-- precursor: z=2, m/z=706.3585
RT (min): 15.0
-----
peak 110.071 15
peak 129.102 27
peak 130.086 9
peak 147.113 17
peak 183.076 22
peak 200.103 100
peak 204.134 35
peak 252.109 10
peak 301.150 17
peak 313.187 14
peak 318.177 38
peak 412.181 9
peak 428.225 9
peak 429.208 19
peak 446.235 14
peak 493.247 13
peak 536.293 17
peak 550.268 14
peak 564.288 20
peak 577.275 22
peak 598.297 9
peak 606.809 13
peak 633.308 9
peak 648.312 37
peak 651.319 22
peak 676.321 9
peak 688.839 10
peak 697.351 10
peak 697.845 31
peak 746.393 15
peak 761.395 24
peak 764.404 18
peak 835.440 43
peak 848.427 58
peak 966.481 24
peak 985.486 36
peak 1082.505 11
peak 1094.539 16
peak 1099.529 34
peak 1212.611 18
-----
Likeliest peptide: AQINHSIAMQNGK (0.99)
Elemental formula: C58H98N20O19S; Precursor error: -0.9 ppm; Explained intensity: 97%; Bond coverage: 11 of 12; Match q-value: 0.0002; Protein match: Myozenin-2 (MYOZ2, Q9NPC6); Taxon: Homo sapiens; Residues whose order the peaks leave open: A1-Q2
Assignments:
* 110.071 = immonium H
* 129.102 = y1-H2O
* 130.086 = y1-NH3
* 147.113 = y1
* 183.076 = b2-NH3
* 200.103 = b2
* 204.134 = y2
* 252.109 = int. NH
* 301.150 = y3-NH3
* 313.187 = b3
* 318.177 = y3
* 428.225 = y4-H2O
* 429.208 = y4-NH3
* 446.235 = y4
* 493.247 = y9^2+
* 536.293 = a5
* 550.268 = y10^2+
* 564.288 = b5
* 577.275 = y5
* 598.297 = y11-NH3^2+
* 606.809 = y11^2+
* 633.308 = b12^2+
* 648.312 = y6
* 651.319 = b6
* 697.351 = prec-H2O^2+
* 697.845 = prec-NH3^2+
* 746.393 = b7-H2O
* 761.395 = y7
* 764.404 = b7
* 835.440 = b8
* 848.427 = y8
* 966.481 = b9
* 985.486 = y9
* 1082.505 = y10-NH3
* 1094.539 = b10
* 1099.529 = y10
* 1212.611 = y11

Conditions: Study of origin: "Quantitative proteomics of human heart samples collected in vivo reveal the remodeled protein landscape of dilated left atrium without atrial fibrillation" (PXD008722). The sample derives from Homo sapiens. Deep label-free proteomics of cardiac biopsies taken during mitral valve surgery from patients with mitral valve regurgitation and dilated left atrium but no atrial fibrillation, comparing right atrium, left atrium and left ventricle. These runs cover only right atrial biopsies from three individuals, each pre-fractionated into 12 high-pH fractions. The sample: material: right atrium biopsy; clinical group: mitral valve regurgitation; fraction: 9. The sample was digested using trypsin. Fragmentation was carried out by HCD, with Q Exactive as the instrument.